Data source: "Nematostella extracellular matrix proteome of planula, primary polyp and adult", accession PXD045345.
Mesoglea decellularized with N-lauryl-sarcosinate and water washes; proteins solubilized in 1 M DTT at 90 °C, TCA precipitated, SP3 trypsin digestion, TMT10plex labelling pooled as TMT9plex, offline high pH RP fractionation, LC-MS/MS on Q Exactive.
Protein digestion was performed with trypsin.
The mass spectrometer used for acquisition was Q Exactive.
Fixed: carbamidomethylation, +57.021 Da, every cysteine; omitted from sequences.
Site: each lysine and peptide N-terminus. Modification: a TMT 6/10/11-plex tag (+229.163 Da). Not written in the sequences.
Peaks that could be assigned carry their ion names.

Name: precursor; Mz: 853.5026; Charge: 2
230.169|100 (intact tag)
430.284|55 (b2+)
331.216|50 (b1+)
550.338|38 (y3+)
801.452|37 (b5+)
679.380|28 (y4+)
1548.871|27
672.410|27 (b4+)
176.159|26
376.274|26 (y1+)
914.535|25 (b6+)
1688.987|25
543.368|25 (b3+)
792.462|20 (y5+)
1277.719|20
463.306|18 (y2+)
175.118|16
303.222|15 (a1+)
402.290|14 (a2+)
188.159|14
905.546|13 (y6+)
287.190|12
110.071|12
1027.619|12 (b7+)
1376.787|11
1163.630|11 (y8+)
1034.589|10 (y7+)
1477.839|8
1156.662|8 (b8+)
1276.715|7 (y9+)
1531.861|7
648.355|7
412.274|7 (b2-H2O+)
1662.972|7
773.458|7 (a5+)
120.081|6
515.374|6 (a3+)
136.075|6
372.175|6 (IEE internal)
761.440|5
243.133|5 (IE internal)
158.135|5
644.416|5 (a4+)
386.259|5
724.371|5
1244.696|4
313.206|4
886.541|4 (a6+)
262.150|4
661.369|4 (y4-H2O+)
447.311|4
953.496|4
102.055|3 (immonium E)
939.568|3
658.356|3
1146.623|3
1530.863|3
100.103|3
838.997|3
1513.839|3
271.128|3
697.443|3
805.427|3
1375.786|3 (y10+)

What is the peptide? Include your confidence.
TVIEELIESSK
Confidence: very strong, 99%